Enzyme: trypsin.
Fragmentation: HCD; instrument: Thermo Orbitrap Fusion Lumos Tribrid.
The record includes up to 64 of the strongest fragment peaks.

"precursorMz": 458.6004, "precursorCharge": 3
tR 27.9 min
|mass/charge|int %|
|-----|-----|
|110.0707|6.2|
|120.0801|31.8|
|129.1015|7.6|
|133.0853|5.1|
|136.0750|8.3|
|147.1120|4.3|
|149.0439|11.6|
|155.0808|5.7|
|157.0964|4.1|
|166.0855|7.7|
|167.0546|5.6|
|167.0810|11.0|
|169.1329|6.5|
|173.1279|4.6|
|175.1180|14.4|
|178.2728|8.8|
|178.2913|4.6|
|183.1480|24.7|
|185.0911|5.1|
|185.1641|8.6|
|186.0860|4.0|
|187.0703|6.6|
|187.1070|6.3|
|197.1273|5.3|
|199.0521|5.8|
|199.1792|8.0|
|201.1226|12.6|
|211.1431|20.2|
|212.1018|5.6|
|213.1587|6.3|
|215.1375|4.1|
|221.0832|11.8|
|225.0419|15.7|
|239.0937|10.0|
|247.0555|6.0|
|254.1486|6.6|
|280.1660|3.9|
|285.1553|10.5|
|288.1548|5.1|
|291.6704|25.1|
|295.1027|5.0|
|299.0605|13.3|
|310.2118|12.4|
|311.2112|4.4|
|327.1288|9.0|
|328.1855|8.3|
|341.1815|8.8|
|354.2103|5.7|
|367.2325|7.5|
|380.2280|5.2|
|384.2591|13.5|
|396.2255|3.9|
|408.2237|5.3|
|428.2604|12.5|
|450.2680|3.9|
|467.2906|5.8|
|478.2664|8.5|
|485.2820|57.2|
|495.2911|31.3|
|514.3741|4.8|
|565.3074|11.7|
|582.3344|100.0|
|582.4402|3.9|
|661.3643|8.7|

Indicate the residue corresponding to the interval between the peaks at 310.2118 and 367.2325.
That is a gap of 57.0207, so it matches glycine (G) (residue mass 57.0215).

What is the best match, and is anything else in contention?
PIVGQPSIPGGPVR
Certainty: secure, 99%

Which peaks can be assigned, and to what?
129.10 [int. VG-CO]; 155.08 [int. PG]; 157.10 [int. VG]; 167.08 [int. PS-H2O]; 169.13 [int. PV-CO]; 173.13 [int. SI-CO]; 175.12 [y1]; 183.15 [a2]; 185.09 [int. PS]; 185.16 [int. IV-CO]; 186.09 [int. GQ]; 197.13 [int. PV]; 201.12 [int. SI]; 211.14 [b2]; 212.10 [int. PGG]; 213.16 [int. IV]; 254.15 [int. GPV]; 285.16 [int. VGQ]; 291.67 [y6^2+]; 310.21 [b3]; 354.21 [y3-NH3]; 367.23 [b4]; 408.22 [int. PGGPV]; 428.26 [y4]; 478.27 [b5-NH3]; 485.28 [y5]; 495.29 [b5]; 565.31 [y6-NH3]; 582.33 [y6]; 661.36 [b7-H2O]

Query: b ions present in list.
b2, b3, b4 and b5.

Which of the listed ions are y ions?
y1, y4, y5 and y6.

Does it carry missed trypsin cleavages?
There are none.